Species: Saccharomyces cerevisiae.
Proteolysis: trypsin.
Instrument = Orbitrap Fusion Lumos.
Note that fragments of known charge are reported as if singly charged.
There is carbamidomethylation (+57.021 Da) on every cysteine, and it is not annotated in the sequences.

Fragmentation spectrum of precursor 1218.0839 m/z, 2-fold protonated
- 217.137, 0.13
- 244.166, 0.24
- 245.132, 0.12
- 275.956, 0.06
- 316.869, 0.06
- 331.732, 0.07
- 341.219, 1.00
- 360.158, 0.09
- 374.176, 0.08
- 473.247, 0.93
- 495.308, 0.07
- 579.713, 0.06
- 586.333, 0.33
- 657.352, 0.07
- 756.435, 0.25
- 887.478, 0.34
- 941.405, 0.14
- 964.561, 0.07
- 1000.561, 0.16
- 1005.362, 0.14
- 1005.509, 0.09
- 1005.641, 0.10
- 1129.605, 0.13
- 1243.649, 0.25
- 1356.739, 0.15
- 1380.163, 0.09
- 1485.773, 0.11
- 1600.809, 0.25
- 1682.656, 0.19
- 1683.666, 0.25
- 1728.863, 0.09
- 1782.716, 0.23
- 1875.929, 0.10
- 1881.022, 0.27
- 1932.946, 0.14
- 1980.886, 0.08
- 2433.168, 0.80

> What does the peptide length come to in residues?
The peptide is 21 residues long.

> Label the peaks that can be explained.
473.247 is y4 | 586.333 is y5 | 756.435 is y7 | 887.478 is y8 | 1000.561 is y9 | 1129.605 is y10 | 1243.649 is y11 | 1356.739 is y12 | 1485.773 is y13 | 1600.809 is y14 | 1728.863 is y15 | 1875.929 is y16 | 1932.946 is y17 | 245.132 is b2 | 374.176 is b3 | 217.137 is a2

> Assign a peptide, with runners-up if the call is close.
{"MLEEGFQDELNEIMGLLPSNR": "high"}

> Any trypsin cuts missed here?
No.

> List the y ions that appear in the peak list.
y4, y5, y7, y8, y9, y10, y11, y12, y13, y14, y15, y16 and y17.